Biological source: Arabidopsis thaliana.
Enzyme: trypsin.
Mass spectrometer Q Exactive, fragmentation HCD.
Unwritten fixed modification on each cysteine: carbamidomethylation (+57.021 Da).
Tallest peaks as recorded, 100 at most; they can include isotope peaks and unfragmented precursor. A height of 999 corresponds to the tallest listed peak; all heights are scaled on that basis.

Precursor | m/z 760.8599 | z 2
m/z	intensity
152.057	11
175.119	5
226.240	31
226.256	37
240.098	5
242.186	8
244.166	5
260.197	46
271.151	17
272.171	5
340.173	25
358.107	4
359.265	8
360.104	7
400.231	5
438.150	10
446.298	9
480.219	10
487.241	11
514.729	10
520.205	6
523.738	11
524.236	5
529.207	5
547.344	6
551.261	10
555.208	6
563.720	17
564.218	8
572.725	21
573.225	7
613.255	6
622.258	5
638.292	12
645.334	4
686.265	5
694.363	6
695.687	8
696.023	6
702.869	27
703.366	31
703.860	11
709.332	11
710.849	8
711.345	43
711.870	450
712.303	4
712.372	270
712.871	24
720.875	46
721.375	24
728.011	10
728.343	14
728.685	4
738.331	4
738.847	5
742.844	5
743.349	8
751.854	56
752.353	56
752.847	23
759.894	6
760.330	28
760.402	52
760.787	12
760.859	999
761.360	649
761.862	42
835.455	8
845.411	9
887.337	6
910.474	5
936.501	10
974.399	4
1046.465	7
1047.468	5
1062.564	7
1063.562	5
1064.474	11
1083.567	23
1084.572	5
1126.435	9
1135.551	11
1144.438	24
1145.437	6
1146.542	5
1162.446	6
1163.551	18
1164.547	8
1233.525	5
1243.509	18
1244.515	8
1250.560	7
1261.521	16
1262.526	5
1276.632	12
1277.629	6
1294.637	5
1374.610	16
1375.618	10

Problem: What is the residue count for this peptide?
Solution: 13 residues.

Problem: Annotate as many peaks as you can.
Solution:
260.197: y2+ +LK
359.265: y3+ +V
446.298: y4+ +S
547.344: y5+ +T
835.455: y8+ +SNS
936.501: y9+ +T
1083.567: y10+ +F
1250.560: y11+ +S[+79.9663]
271.151: b2+ +RN
438.150: b3+ +S[+79.9663]
686.265: b5+ +FT
887.337: b7+ +SN
1162.446: b10+ +STS
1261.521: b11+ +V
1374.610: b12+ +L
242.186: y2-H2O+
340.173: b3-H3PO4+
487.241: b4-H3PO4+
529.207: b9-H2O++
1064.474: b10-H3PO4+
1144.438: b10-H2O+
572.725: b10-H2O++
1163.551: b11-H3PO4+
1243.509: b11-H2O+
622.258: b11-H2O++
1276.632: b12-H3PO4+
1233.525: a11+
711.870: precursor-H3PO4++
751.854: precursor-H2O++
760.859: precursor++
573.225: b10-H2O++ M+1
712.372: precursor-H3PO4++ M+1
712.871: precursor-H3PO4++ M+2
752.353: precursor-H2O++ M+1
761.360: precursor++ M+1
761.862: precursor++ M+2
1084.572: y10+ M+1
1145.437: b10-H2O+ M+1
1164.547: b11-H3PO4+ M+1
1244.515: b11-H2O+ M+1
1262.526: b11+ M+1
1277.629: b12-H3PO4+ M+1
1375.618: b12+ M+1

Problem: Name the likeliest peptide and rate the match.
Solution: RNS[+79.9663]FTSNSTSVLK
Probability correct: 0.99

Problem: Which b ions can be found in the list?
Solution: b2, b3, b5, b7, b10, b11 and b12.

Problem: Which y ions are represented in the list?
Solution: y2, y3, y4, y5, y8, y9, y10 and y11.